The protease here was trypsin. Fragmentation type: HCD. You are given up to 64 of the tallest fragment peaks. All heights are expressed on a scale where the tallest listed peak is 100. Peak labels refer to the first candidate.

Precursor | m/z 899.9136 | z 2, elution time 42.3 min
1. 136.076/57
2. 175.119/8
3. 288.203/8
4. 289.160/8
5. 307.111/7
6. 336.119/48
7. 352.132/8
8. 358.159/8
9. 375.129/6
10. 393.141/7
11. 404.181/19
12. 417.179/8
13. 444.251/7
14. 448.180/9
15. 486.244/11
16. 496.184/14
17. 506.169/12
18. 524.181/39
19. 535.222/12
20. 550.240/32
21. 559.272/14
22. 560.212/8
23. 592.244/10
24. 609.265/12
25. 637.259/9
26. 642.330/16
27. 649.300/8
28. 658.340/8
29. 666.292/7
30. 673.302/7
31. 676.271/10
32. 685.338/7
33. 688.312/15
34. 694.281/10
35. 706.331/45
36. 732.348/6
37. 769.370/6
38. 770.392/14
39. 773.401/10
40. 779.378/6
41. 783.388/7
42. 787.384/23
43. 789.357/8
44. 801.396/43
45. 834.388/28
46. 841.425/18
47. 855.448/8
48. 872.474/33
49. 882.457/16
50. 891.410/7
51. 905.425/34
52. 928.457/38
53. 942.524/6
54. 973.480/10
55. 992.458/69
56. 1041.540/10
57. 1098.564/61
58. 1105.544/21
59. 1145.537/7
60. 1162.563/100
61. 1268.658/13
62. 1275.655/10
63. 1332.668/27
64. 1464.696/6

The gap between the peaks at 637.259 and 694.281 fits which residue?
The spacing comes out at 57.022. That corresponds to glycine (G), residue mass 57.021.

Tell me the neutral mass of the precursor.
Neutral mass: 1797.813 Da; formula: (m/z − 1.00728) × 2.

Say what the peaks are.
{"y1 +R": 175.119, "y2 +N": 289.160, "y4 +NM[Oxidation]": 550.240, "y6 +GV": 706.331, "y7 +Q": 834.388, "y8 +A": 905.425, "y9 +S": 992.458, "y10 +L": 1105.544, "y11 +G": 1162.563, "y12 +I": 1275.655, "y13 +G": 1332.668, "b3 +DGY": 336.119, "b5 +MG": 524.181, "b6 +I": 637.259, "b7 +G": 694.281, "y4-CH4SO": 486.244, "y6-CH4SO": 642.330, "y7-CH4SO": 770.392, "y8-CH4SO": 841.425, "y9-CH4SO": 928.457, "y10-CH4SO": 1041.540, "y11-CH4SO": 1098.564, "y11-NH3": 1145.537, "b5-H2O": 506.169, "b7-H2O": 676.271, "b8-H2O": 789.357, "a5": 496.184, "a6": 609.265, "a7": 666.292, "int GYM": 352.132, "Y immonium": 136.076}

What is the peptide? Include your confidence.
1. DGYMGIGLSAQGVNM[Oxidation]NR, 0.99

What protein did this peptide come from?
Ran-binding protein 10 (RANBP10, Q6VN20), residues 115 to 131 (other genes whose proteins hold it: 1).